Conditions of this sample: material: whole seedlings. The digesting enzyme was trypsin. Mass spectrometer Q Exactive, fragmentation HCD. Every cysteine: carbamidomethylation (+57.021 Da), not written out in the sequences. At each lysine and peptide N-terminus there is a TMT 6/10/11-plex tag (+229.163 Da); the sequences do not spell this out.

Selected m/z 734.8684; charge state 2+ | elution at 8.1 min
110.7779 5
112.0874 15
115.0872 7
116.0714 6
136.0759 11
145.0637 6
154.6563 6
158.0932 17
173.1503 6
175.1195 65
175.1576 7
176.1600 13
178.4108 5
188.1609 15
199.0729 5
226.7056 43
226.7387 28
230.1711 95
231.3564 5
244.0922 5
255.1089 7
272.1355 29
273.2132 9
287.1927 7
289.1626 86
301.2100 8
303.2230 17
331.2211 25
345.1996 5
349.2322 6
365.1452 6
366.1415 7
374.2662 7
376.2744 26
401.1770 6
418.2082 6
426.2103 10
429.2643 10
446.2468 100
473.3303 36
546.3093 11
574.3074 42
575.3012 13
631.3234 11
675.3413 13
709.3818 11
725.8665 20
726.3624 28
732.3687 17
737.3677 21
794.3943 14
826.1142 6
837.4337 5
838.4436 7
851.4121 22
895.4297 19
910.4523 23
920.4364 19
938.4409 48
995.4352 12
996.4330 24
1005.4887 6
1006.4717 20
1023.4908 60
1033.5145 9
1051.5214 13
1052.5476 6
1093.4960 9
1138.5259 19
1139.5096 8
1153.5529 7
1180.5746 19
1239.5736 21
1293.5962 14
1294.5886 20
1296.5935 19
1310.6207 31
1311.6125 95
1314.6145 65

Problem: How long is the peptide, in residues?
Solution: The peptide is 11 residues long.

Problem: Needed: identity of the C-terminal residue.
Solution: Arginine (R).

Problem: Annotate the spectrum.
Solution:
ion	m/z
y1	175.1195
y2	289.1626
y3	418.2082
y6	675.3413
y7	732.3687
y8	895.4297
y9	1023.4908
y10	1138.5259
b1	331.2211
b2	446.2468
b3	574.3074
b4	737.3677
b5	794.3943
b6	851.4121
b7	938.4409
b8	1051.5214
b9	1180.5746
y1-NH3	158.0932
y2-NH3	272.1355
y3-NH3	401.1770
y9-H2O	1005.4887
y9-NH3	1006.4717
b7-H2O	920.4364
b8-H2O	1033.5145
a1	303.2230
a3	546.3093
a4	709.3818
a7	910.4523
parent-H2O^2	725.8665
parent-NH3^2	726.3624
int GS	145.0637
int DQ	244.0922
int YGGS	365.1452
Imm-R-NH3	112.0874
Imm-Y	136.0759
whole tag	230.1711
b3 13C	575.3012

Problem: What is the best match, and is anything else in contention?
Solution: TDQYGGSIENR
Posterior probability: 99%

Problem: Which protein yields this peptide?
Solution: OPR3 (AXX17_At2g05140, A0A178VWD6), residues 205 to 215.

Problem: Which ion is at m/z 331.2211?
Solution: The ion b1 accounts for m/z 331.2211: the first residue (T), charge 1+.